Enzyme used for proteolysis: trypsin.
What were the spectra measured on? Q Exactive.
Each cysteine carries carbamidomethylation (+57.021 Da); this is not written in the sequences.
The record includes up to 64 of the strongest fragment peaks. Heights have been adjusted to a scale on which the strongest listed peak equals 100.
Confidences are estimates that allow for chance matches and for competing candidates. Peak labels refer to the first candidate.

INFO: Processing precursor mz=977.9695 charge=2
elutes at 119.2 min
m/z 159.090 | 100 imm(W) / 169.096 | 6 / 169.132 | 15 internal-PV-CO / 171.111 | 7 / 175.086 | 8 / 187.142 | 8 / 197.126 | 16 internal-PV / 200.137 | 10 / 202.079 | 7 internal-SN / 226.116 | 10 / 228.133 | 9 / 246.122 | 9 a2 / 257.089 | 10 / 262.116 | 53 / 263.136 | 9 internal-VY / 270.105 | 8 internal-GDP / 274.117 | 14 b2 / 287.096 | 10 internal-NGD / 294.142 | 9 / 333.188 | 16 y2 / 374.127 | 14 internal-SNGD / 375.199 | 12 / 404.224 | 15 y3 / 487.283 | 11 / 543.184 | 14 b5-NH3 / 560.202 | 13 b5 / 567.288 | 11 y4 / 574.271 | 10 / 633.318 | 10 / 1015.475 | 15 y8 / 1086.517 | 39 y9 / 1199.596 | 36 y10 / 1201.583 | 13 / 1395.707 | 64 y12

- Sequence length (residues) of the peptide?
  17 residues in total.

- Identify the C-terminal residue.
  Lysine [K].

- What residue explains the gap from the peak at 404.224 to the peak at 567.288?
  A difference of 163.064 is observed; it matches tyrosine (Y), residue mass 163.063.

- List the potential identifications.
  WSNGDPVLASDFVYAWK
Estimated probability: 99%

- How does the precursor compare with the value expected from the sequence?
  -0.9 ppm, based on a calculated m/z of 977.9703.